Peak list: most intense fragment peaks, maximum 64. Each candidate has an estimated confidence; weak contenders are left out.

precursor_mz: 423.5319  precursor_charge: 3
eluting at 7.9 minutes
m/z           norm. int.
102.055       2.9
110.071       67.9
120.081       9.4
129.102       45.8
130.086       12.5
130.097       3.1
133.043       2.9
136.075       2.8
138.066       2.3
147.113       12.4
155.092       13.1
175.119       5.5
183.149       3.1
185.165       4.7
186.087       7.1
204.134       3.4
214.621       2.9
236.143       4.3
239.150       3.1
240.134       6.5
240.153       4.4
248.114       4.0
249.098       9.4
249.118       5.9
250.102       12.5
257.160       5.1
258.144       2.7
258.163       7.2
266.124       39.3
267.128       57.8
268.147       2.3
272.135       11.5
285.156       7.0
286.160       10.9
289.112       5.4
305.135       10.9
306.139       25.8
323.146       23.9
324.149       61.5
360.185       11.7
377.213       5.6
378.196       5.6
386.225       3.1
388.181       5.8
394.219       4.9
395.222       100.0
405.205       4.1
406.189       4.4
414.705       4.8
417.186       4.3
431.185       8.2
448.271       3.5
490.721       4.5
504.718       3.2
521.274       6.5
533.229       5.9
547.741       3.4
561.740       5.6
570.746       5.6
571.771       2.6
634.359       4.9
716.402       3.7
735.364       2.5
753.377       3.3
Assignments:
| m/z | ion |
|---|---|
| 120.081 | imm F |
| 129.102 | y1-H2O |
| 130.086 | y1-NH3 |
| 133.043 | imm C(cam) |
| 147.113 | y1 |
| 204.134 | y2 |
| 214.621 | b3²⁺ |
| 272.135 | b4²⁺ |
| 431.185 | b7²⁺ |
| 504.718 | b8²⁺ |
| 533.229 | b9²⁺ |
| 547.741 | y10-H2O²⁺ |
| 561.740 | b10²⁺ |
Assignment: RRDDASC[+57.0215]FGGK (prob. 0.90)
Molecular formula: C50H81N19O18S
Calculated mass: 1267.5728 Da
Intensity explained: 17%
Bond coverage: 6 of 10
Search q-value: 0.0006
Species: Homo sapiens

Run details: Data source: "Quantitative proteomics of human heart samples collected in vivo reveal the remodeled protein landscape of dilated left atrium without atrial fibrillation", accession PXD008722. Source species: Homo sapiens. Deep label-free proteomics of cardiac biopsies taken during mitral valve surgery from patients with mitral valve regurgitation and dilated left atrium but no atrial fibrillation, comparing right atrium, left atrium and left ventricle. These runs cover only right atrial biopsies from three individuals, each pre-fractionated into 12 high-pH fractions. Experimental condition: material: right atrium biopsy; clinical group: mitral valve regurgitation; fraction: 11. Protease: trypsin. Instrument and fragmentation method: Q Exactive, HCD.